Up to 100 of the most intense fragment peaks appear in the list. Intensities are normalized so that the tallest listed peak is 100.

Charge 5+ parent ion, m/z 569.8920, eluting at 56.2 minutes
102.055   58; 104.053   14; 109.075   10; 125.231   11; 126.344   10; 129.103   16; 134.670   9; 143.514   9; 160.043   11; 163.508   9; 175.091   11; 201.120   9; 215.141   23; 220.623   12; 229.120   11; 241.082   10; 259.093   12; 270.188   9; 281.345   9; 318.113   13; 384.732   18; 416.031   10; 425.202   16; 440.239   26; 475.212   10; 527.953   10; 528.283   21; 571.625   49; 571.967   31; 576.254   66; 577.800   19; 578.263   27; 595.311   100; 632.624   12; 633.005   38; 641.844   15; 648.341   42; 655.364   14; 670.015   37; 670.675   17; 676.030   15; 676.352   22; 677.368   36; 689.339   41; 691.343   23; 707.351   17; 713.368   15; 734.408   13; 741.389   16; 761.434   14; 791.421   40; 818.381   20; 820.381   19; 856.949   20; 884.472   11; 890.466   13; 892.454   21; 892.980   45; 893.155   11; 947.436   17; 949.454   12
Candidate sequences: {"MFVEALEEIAMDIAKEAADLSKHAGR": "secure, 99%"}
Error: +3.0 ppm; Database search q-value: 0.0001; Source protein: Archaeal histone A (HMmA, Q6M085); Residues: 28-53; Organism: Methanococcus maripaludis; Precursor neutral mass: 2844.424 Da; Residues whose order the peaks leave open: M1-A5, D12-I13, E16-D19, S21-K22, H23-R26
Fragment annotation: [(595.311, "y17^3"), (102.055, "imm E"), (571.625, "y16^3"), (791.421, "y15^2"), (633.005, "y18^3"), (677.368, "y13^2"), (578.263, "b5"), (440.239, "y4"), (691.343, "b6"), (892.454, "y17^2"), (856.949, "y16^2"), (577.800, "y11^2"), (820.381, "b7"), (384.732, "y7^2"), (641.844, "y12^2"), (676.030, "y19^3"), (104.053, "imm M"), (655.364, "y6"), (318.113, "int. AMD"), (220.623, "y4^2"), (527.953, "y15^3")]

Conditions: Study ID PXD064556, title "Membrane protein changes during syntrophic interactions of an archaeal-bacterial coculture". Species in the dataset: Nitratidesulfovibrio vulgaris str. Hildenborough and Methanococcus maripaludis S2. Recorded for this sample: treatment: monoculture; material: whole cells; medium: CCMA medium, anaerobic, 37 °C; time: stationary phase. enzyme=trypsin. Fragmentation by HCD; spectra measured on Orbitrap Exploris 480.